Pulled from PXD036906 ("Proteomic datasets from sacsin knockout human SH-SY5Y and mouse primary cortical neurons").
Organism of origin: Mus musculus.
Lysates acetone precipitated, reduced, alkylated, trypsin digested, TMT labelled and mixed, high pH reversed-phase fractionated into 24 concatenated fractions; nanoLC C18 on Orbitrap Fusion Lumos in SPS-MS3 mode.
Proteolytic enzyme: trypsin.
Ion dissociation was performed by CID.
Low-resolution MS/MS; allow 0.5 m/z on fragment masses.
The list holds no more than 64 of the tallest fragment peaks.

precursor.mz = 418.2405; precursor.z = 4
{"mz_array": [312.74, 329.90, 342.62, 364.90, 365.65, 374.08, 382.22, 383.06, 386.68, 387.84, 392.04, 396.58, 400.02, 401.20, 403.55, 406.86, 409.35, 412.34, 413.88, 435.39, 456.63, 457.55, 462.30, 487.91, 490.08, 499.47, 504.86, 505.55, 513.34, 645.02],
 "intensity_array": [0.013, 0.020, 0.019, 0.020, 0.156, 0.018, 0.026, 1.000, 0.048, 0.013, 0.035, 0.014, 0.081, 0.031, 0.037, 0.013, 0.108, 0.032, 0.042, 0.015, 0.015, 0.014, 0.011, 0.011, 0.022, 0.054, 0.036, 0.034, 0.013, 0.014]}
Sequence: [TMT6plex]-RQNQLRPSSAQR
ID confidence: 90%
Modifications: a TMT 6/10/11-plex tag on the N-terminus
Matched intensity: 2%
Protein: Adenomatous polyposis coli protein (Apc, Q61315)
Residues: 1226-1237
Measured neutral mass: 1668.933 Da
Order not shown by the fragments: R1-R12
Peak assignments:
ion	m/z
prec-H2O^4	413.88